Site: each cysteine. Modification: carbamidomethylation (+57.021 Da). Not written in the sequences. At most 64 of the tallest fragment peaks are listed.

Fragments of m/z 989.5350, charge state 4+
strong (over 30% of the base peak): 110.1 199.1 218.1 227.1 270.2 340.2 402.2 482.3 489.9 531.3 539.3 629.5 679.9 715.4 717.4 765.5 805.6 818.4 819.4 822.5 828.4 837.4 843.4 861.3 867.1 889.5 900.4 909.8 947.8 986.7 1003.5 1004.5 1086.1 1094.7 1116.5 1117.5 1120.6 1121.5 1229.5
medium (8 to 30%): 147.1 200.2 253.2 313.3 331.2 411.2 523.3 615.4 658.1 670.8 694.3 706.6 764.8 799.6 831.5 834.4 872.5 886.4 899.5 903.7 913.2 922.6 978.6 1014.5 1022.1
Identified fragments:
110.1 imm H
147.1 y1
218.1 y2
253.2 b2-NH3
270.2 b2
313.3 y3-H2O
331.2 y3
402.2 y4
482.3 b4
489.9 b9++
531.3 y5
615.4 y12++
629.5 b12++
658.1 b19+++
679.9 b13++
694.3 b6
715.4 b14++ or y14++
717.4 y7
764.8 b15++
805.6 b23+++
818.4 y8
819.4 y8 13C
822.5 b16++
872.5 y9-NH3
886.4 b17++
889.5 y9
900.4 y26+++
978.6 b9
986.7 b19++
1003.5 y10
1004.5 y10 13C
1094.7 b21++
1116.5 y11
1117.5 y11 13C
1120.6 b11
1229.5 y12 or y36+++
Interpretation: LRPDVIVNAAAHTAVDKAESEPELAQLLNATSVEAIAK (confidence 99%)
Formula: C172H288N48O58; Theoretical neutral mass: 3954.1062 Da; Precursor mass error: +1.2 ppm; Explained intensity: 59%; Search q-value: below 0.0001; Neutral mass: 3954.111 Da; Order not shown by the fragments: L1-R2, P3-D4, V5-I6, V7-A9, A14-V15, A18-E19, S20-E21, P22-E23, L24-Q26, S32-V33

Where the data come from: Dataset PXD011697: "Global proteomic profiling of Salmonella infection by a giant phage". Material from Salmonella phage SPN3US was analysed. The sample: material: cells; medium: M9CA medium with glucose. Protein digestion was performed with trypsin. Analysis was carried out on Orbitrap Fusion Lumos. Low-resolution MS/MS; allow 0.5 m/z on fragment masses.